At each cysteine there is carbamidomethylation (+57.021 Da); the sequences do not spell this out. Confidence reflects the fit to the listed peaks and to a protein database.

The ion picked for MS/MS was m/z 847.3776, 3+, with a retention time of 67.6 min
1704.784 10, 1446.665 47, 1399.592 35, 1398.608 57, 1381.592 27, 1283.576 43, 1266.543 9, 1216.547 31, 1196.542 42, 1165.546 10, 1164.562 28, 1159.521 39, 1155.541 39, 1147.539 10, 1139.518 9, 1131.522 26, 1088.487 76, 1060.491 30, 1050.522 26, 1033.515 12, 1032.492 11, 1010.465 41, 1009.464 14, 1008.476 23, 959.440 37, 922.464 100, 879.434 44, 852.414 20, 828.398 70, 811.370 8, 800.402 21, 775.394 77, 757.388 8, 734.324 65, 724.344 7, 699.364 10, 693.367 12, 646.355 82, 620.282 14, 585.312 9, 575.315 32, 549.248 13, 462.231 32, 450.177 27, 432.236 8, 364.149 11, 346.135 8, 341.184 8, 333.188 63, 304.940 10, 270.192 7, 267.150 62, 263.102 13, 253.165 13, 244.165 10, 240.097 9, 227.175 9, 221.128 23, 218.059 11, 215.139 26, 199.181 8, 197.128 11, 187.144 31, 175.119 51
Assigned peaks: y1 (175.119), int GC (218.059), b2-NH3 (253.165), b2 (270.192), y3 (333.188), y4 (462.231), y5 (575.315), b4 (585.312), y6 (646.355), b5 (699.364), y7-H2O (757.388), y7 (775.394), a6 (800.402), b6-NH3 (811.370), b6 (828.398), y8 (922.464), b7 (959.440), y9 (1050.522), a8 (1060.491), b8 (1088.487), a9 (1131.522), y10-NH3 (1147.539), b9 (1159.521), y10 (1164.562), b10 (1216.547)
Call: IRWENEMEAGCNQFEALEGTR
Probability correct: 99%
Other candidates: none close
Formula: C106H162N32O37S2; Calculated monoisotopic mass: 2539.1220 Da; Error: -4.3 ppm; Explained intensity: 51%; Bond coverage: 17 of 20; Observed mass: 2539.111 Da

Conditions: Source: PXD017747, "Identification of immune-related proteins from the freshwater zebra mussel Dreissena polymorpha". The sample material stems from Dreissena polymorpha. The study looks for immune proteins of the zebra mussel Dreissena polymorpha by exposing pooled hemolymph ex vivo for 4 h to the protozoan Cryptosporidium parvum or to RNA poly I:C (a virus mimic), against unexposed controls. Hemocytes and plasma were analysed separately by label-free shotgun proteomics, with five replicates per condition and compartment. Protein cleavage by trypsin. Acquisition instrument: Q Exactive HF.